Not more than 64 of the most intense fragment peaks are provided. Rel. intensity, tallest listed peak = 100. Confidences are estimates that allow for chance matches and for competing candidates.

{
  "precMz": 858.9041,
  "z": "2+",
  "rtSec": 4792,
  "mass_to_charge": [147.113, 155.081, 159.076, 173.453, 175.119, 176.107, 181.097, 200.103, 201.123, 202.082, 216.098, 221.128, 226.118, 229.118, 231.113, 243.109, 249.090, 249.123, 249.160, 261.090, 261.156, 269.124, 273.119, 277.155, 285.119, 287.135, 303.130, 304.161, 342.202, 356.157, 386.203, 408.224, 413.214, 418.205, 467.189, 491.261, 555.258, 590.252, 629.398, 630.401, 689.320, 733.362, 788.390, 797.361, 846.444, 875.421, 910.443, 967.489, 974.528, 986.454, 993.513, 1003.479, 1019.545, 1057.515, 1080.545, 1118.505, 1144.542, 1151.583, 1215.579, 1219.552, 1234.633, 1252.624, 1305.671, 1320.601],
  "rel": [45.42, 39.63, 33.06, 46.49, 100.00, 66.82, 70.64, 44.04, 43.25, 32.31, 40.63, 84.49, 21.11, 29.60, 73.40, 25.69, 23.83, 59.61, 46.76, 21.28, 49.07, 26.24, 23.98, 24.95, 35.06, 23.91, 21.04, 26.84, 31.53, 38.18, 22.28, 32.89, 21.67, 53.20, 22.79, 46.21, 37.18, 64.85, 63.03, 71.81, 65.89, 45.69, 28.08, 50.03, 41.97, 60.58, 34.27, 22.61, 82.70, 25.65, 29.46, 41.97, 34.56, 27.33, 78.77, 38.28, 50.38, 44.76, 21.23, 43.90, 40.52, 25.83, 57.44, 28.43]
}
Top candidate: GAASNTASFLNQM[Oxidation]FNK
Match probability: 0.99
Modifications: oxidation on M13
Molecular formula: C73H113N21O25S
Matched intensity: 28%
Bond coverage: 11 of 15
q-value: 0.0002
Protein match: Autotransporter beta-domain protein (HMPREF0397_1283, D5RDJ8)
Observed mass: 1715.794 Da
Identified fragments: 147.113 y1, 200.103 b3, 261.156 y2, 269.124 b4-18, 287.135 b4, 408.224 y3, 491.261 y4-64, 555.258 y4, 733.362 y6-64, 797.361 y6, 846.444 y7-64, 910.443 y7, 993.513 y8-64, 1057.515 y8, 1080.545 y9-64, 1144.542 y9, 1151.583 y10-64, 1215.579 y10, 1252.624 y11-64
Probably co-isolated: FTFTTDQSVVGDNER/2 at m/z 858.40, with 175.119 y1, 249.123 b2, 304.161 y2, 418.205 y3, 590.252 y5, 689.320 y6, 788.390 y7, 875.421 y8, 1003.479 y9, 1118.505 y10, 1219.552 y11, 1320.601 y12

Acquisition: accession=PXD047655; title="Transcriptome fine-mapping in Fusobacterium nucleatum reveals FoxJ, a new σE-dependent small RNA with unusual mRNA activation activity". The specimen is from Fusobacterium nucleatum subsp. nucleatum ATCC 23726. The digestion used trypsin. Fragmentation was carried out by HCD, with Orbitrap Fusion as the instrument.